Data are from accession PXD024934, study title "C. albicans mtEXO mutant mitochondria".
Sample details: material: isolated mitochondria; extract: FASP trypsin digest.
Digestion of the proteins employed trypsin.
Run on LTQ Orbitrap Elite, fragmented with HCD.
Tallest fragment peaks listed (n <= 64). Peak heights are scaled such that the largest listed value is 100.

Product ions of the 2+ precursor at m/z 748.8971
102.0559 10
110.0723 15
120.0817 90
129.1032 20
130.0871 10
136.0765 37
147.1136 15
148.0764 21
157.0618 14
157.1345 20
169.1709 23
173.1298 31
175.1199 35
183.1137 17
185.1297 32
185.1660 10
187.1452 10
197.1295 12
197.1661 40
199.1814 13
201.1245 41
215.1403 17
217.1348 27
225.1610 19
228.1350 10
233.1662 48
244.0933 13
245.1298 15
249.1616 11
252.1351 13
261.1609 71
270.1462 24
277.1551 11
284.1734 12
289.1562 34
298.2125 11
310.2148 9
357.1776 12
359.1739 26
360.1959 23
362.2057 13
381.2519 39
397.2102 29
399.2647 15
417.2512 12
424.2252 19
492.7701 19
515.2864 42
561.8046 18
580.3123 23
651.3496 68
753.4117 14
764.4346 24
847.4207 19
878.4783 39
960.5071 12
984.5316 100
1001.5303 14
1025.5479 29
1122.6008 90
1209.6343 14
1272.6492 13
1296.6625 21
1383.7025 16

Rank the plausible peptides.
LSSSPFNIAYLER
Estimated probability: 99%

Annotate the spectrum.
1122.6008 is y9; 120.0817 is imm(F); 651.3496 is y5; 201.1245 is b2; 878.4783 is y7; 136.0765 is imm(Y); 175.1199 is y1; 173.1298 is a2; 1025.5479 is y8; 359.1739 is int. PFN; 270.1462 is b3-H2O; 764.4346 is y6; 580.3123 is y4; 1296.6625 is y11; 561.8046 is y9²⁺; 183.1137 is b2-H2O; 1383.7025 is y12; 1209.6343 is y10; 357.1776 is b4-H2O; 417.2512 is y3; 102.0559 is imm(E)

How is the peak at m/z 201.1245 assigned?
m/z 201.1245 = b2; the first 2 residues (LS), charge 1+.

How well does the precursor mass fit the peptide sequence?
The mass error is +8.4 ppm, as the calculated m/z is 748.8908.

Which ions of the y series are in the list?
y1, y3, y4, y5, y6, y7, y8, y9, y10, y11 and y12.